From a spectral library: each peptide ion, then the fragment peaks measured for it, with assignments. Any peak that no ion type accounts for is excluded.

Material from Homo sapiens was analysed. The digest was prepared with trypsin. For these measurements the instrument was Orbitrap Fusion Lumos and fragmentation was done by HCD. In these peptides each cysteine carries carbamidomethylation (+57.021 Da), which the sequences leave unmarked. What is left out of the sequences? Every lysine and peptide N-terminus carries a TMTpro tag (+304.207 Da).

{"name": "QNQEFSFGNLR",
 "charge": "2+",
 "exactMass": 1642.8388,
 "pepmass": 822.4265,
 "mz_values": [840.44,1211.58,813.91,433.27,804.42,175.12,1097.54,969.48,951.48,675.37,693.37,1038.52,547.32,1194.55,405.28,305.21,1356.65,459.27,606.34,120.08,385.22,813.42,271.18,1185.59,1020.51],
 "intensity_values": [100,98,84,74,74,71,49,47,42,40,36,36,31,29,27,26,26,25,25,24,24,18,16,16,15],
 "assignment": ["y7","y10","prec-NH3++","b1","b4","y1","y9","y8","b5","b3","y6","b6","b2","y10-NH3","a1","cleaved tag","b9","y4","y5","imm. F","y3-NH3","prec-H2O++","y2-NH3","b7","b6-H2O"]}
Chance of being right: 99%

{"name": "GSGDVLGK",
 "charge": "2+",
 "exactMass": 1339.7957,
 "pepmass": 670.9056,
 "mz_values": [621.32,508.34,833.47,720.38,621.43,720.49,451.32,890.49,305.21,362.24,892.54,979.57,449.27,692.39,805.47,835.52,661.90,506.29,421.27],
 "intensity_values": [100,74,68,55,45,42,35,22,20,14,13,13,11,10,9,8,8,7,3],
 "assignment": ["b4","y2","b6","b5","y3","y4","y1","b7","cleaved tag","b1","y6","y7","b2","a5","a6","y5","prec-H2O++","b3","a2"]}
Chance of being right: 99%

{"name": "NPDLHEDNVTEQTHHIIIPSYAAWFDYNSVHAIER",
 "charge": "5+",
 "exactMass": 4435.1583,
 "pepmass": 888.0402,
 "mz_values": [159.09,767.05,631.34,1203.57,1206.62,1350.64,804.41,766.72,110.07,691.33,625.34,925.48,1088.55,136.08,729.02,1206.12,744.42,488.28,811.44,1013.98,419.26,419.19,441.24,620.30,669.83,1149.57,724.41,1537.72,175.12,1536.72,1013.48,505.77,968.46,490.23,563.28,943.81,348.15,330.14,120.08,313.17,1093.03,967.96,1036.49,304.16,417.25,865.77,544.78,899.43,1607.76,848.91],
 "intensity_values": [100,84,79,70,69,58,57,50,48,44,43,43,41,39,37,36,35,32,29,28,24,24,22,22,21,20,20,20,19,18,17,16,16,16,14,14,14,13,12,12,12,12,11,11,11,11,10,10,10,10],
 "assignment": ["imm. W","b17+++ M+1","b3","y10","b18++ M+1","y11","b18+++","b17+++","imm. H","b15+++","y5","y8","y9","imm. Y","b16+++","b18++","b4","y4","y7","y17++ M+1","b1","int(PSYA)","b5++","b8++","b9++","b17++","y6","y12 M+1","y1","y12","y17++","b6++","b14++ M+1","int(PSYAA)","b7++","b22+++","int(PSY)","int(PSY-H2O)","imm. F","y5++","b16++","b14++","b15++","y2","y3","b20+++","y9++","b13++","y13","b12++"]}
Chance of being right: 99%

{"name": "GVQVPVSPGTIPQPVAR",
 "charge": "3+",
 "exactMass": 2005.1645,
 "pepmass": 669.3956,
 "mz_values": [688.43,667.39,589.36,1035.59,461.30,169.13,284.16,1123.63,1122.62,660.44,442.28,938.54,256.13,238.12,1319.75,971.58,362.24,884.55,1318.75,780.47,197.13,425.25,175.12,561.37,1221.69,650.36,881.52,226.12,266.15,305.21,334.20,369.21,343.16,856.56,1104.61,433.31,155.08,1018.58,518.80,187.11,518.30],
 "intensity_values": [100,90,89,51,30,28,25,23,22,17,15,15,15,14,12,12,11,10,10,9,8,8,7,7,6,6,6,5,5,4,4,4,4,4,4,4,4,3,3,3,3],
 "assignment": ["b4","y6","b3","y10","b2","int(VP-CO)","int(PVS)","y11 M+1","y11","a4","y4","y9","int(PGT)","int(PGT-H2O)","y13 M+1","b7","b1","b6","y13","y7","int(VP)","y4-NH3","y1","a3","y12","y6-NH3","y8","int(PQ)","int(PVS-H2O)","cleaved tag","y6++","int(PGTI)","int(SPGT)","a6","y11-H2O","a2","int(PG)","y10-NH3","y10++ M+1","int(VS)","y10++"]}
Chance of being right: 99%